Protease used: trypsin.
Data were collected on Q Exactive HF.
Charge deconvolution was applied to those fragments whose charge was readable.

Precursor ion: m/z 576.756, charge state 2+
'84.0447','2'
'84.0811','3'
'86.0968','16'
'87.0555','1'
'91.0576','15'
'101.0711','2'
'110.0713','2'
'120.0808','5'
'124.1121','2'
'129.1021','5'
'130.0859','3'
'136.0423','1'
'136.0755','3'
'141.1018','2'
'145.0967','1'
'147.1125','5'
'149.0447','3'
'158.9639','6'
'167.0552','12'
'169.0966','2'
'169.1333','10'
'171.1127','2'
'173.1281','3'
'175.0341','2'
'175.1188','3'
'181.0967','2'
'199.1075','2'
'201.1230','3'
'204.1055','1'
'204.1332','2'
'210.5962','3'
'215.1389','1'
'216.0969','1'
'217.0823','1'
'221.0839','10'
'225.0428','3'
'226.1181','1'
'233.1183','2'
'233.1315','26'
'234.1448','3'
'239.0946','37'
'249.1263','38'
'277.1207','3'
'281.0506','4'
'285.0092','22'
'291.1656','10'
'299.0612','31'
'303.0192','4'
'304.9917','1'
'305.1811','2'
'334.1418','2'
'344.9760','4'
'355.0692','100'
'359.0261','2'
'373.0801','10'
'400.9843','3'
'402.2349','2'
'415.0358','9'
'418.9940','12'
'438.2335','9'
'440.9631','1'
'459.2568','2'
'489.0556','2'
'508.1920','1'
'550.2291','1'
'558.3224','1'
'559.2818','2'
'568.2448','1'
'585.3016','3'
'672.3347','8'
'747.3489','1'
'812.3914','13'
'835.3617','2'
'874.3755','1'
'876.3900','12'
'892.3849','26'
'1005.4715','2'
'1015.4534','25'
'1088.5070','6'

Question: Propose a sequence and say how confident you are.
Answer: M(+15.99)IGM(+31.99)SFFGSK
Probability: 90%

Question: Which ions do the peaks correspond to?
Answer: 233.1315 -> a2, 892.3849 -> y8, 86.0968 -> immonium L/I, 291.1656 -> y3, 438.2335 -> y4, 672.3347 -> y6, 147.1125 -> y1, 129.1021 -> y1-H2O, 120.0808 -> immonium F, 585.3016 -> y5, 234.1448 -> y2, 130.0859 -> y1-NH3, 84.0811 -> immonium K-NH3, 334.1418 -> int(IGM(+31.99)), 1005.4715 -> y9, 835.3617 -> y7, 568.2448 -> prec-NH3 2+, 874.3755 -> y8-H2O

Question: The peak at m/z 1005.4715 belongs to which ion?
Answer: That peak, m/z 1005.4715, is y9: the last 9 residues (IGMSFFGSK), charge 1+.

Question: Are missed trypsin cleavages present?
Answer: No, none.